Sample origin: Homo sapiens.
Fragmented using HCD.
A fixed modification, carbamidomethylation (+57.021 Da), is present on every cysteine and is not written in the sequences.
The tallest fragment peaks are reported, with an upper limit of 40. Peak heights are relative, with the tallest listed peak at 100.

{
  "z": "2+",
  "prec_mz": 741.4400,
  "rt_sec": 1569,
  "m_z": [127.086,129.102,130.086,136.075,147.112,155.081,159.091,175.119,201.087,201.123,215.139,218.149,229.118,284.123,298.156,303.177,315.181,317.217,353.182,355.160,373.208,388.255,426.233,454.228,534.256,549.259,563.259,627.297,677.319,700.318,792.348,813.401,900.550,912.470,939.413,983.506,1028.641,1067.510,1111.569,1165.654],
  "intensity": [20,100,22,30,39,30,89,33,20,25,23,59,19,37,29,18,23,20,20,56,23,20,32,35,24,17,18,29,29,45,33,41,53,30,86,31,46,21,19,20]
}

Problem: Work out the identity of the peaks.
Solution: 147.11 y1, 218.15 y2, 317.22 y3, 388.26 y4, 900.55 y9, 1028.64 y10, 155.08 b2, 284.12 b3, 355.16 b4, 454.23 b5, 1165.65 b12, 129.10 y1-H2O, 130.09 y1-NH3, 201.12 y2-NH3, 127.09 a2, 426.23 a5

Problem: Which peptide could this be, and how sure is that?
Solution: GPEAVKGQTLLAVAK
Posterior probability: 99%

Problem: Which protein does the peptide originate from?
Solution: Leucine-rich alpha-2-glycoprotein (LRG1, P02750), residues 331 to 345.

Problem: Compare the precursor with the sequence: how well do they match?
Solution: Against the calculated m/z of 741.4379, the error is +2.8 ppm.

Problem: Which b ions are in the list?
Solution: b2, b3, b4, b5 and b12.